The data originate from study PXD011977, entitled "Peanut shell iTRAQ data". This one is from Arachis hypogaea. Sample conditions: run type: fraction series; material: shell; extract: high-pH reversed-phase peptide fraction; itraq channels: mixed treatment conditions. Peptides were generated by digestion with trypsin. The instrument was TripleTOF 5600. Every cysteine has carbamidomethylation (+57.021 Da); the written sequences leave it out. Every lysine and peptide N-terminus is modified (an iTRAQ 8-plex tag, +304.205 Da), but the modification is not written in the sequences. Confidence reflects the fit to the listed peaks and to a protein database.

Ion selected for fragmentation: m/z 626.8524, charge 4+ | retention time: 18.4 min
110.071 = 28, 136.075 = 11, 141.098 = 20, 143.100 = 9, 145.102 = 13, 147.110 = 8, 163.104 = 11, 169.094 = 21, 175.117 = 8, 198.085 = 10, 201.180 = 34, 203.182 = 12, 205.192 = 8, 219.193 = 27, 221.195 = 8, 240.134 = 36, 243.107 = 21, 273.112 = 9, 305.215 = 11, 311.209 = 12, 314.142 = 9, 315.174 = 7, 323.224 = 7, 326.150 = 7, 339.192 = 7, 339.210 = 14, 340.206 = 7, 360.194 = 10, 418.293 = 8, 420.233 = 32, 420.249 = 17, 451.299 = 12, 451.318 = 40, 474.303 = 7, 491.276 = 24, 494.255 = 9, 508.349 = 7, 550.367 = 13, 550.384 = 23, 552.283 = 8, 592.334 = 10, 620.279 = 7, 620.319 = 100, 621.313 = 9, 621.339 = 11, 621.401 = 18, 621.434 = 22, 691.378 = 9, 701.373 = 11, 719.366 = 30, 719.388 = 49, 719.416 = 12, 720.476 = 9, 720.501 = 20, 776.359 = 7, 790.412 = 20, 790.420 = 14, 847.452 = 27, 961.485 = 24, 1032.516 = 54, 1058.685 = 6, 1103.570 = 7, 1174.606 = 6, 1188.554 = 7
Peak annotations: int. APA (240.13), int. AGN (243.11), cleaved tag (305.22), b1 (420.23), y1 (451.32), b2 (491.28), y2 (550.38), a3 (592.33), b3 (620.32), y3 (621.43), b4-H2O (701.37), b4 (719.39), y4 (720.50), b5 (790.42), b6 (847.45), b7 (961.49), b8 (1032.52), y8 (1058.69), b9 (1103.57), b10 (1174.61)
Best match: DAEVAGNAAAGSGAPAAVVAVK
Conf.: firm
PTMs: only the fixed ones | Bond coverage: 15 of 21 | Observed mass: 2503.380 Da | Order not fixed by the main ion series: G11-A14, P15-V18